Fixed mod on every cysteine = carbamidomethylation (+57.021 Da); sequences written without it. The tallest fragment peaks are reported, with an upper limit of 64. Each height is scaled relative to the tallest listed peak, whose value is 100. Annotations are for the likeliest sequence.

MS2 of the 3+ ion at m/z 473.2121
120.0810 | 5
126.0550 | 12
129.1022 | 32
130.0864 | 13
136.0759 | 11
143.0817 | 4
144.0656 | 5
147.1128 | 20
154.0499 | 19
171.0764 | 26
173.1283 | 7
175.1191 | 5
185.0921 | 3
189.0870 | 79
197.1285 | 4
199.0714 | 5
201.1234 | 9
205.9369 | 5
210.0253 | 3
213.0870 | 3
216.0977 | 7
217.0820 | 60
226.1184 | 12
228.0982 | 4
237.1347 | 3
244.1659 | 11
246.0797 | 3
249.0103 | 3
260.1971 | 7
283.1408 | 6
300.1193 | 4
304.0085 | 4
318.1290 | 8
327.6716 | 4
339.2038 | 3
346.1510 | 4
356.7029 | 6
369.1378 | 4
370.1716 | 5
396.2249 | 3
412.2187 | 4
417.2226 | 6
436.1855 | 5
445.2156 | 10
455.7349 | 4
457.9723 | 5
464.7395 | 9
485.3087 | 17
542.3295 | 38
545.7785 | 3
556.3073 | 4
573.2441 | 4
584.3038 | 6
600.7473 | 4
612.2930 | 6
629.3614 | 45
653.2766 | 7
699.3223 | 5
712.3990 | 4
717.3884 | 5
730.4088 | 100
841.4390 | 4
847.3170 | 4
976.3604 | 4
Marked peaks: 147.1128: y1 +K; 436.1855: y3 +CE; 573.2441: y4 +H; 847.3170: y6 +NC; 976.3604: y7 +E; 201.1234: b2 +LS; 129.1022: y1-H2O; 130.0864: y1-NH3; 600.7473: y9-NH3++; 173.1283: a2
Candidate: LSQLENCHCEK (prob. 90%)
Modified residues: only the fixed ones
Chemical formula: C56H92N18O21S2
Calculated mass: 1416.6126 Da
Mass error: +1.3 ppm
Bonds covered: 6 of 10
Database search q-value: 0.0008
Organism: Homo sapiens
Observed mass: 1416.614 Da
Order not shown by the fragments: L1-S2, Q3-L4, N6-C7, C9-E10

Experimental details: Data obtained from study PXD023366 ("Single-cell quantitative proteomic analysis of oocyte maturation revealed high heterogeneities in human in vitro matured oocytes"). Species: Homo sapiens. The sample: material: oocyte (single cell); time: metaphase II; treatment: in vitro maturation. Proteins were subjected to digestion with trypsin. Instrument: Q Exactive HF (fragmentation by HCD).